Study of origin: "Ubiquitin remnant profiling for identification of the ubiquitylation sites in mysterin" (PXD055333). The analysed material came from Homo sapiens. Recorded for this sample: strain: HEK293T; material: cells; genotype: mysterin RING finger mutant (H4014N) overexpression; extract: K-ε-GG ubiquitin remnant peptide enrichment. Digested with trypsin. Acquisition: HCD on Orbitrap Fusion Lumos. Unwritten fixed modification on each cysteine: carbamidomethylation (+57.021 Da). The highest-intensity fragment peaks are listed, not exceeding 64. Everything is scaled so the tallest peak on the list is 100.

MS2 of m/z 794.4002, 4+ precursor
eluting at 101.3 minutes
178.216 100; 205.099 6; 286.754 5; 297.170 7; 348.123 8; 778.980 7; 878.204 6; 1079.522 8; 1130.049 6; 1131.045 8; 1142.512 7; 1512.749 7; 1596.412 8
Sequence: TMDILASLATSVDK(+114.04)GECLGGSTLSLLHDR - 0.60
Peak labels:
* 205.099 = a2
* 348.123 = b3
* 1079.522 = y19²⁺
* 1130.049 = y20²⁺